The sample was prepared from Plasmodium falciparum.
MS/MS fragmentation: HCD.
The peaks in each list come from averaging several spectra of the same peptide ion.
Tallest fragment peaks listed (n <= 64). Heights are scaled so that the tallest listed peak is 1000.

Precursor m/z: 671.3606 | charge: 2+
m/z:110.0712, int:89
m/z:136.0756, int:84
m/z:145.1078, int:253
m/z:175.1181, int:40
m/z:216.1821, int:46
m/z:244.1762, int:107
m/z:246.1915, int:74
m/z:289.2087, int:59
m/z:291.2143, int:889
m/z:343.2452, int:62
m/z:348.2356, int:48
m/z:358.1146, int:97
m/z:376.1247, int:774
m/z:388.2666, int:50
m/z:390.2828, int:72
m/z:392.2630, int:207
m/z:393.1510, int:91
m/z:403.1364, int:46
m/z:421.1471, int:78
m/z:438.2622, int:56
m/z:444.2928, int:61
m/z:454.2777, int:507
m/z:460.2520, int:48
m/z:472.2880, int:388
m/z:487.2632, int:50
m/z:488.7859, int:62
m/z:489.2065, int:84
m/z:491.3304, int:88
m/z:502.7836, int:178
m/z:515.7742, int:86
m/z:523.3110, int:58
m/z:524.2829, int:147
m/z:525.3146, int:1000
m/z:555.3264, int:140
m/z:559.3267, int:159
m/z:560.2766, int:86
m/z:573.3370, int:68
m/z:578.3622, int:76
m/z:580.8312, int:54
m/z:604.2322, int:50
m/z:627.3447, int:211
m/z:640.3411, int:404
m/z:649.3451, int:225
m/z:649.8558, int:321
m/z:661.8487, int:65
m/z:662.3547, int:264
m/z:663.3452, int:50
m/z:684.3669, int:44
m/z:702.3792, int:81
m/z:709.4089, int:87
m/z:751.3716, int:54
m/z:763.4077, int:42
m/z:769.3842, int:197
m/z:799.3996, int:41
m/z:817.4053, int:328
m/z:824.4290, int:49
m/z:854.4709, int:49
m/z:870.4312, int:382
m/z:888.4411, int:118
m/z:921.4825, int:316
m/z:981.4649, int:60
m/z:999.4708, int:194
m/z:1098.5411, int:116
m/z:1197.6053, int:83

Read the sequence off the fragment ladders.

With m/z 671.3606 and charge 2+, the precursor has a neutral mass of 1340.707 Da.

Reading from the C-terminal end, the y series starts at water plus a proton (19.018):
y1 291.2143: +272.1965 = K(+144.10)
y2 454.2777: +163.0634 = Y
y3 525.3146: +71.0369 = A
y4 640.3411: +115.0265 = D
y5 769.3842: +129.0431 = E
y6 870.4312: +101.0470 = T
y7 999.4708: +129.0396 = E
y8 1098.5411: +99.0703 = V
Delta mass, final y ion to intact peptide (MH+): 243.17 = V with the terminal +144.10

Start at 1.007 (a proton) and follow the b series from the N-terminus:
b1 244.1762: +243.1689 = V with the terminal +144.10
b2 343.2452: +99.0690 = V
b3 472.2880: +129.0428 = E
b4 573.3370: +101.0490 = T
b5 702.3792: +129.0422 = E
b6 817.4053: +115.0261 = D
b7 888.4411: +71.0358 = A
Step from the last b ion to MH+ less water: 435.26 = perhaps K(+144.10) + Y (order unknown)

(itraq4)-VVETEDAYK(itraq4) is the matched peptide, and its calculated mass is 1340.707 Da.

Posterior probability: 99%
Explained peaks: 136.0756 [imm(Y)]; 145.1078 [cleaved tag]; 216.1821 [a1]; 244.1762 [b1]; 291.2143 [y1]; 343.2452 [b2]; 444.2928 [a3]; 454.2777 [y2]; 472.2880 [b3]; 525.3146 [y3]; 555.3264 [b4-H2O]; 573.3370 [b4]; 640.3411 [y4]; 662.3547 [parent-H2O 2+]; 684.3669 [b5-H2O]; 702.3792 [b5]; 751.3716 [y5-H2O]; 769.3842 [y5]; 799.3996 [b6-H2O]; 817.4053 [b6]; 870.4312 [y6]; 888.4411 [b7]; 981.4649 [y7-H2O]; 999.4708 [y7]; 1098.5411 [y8]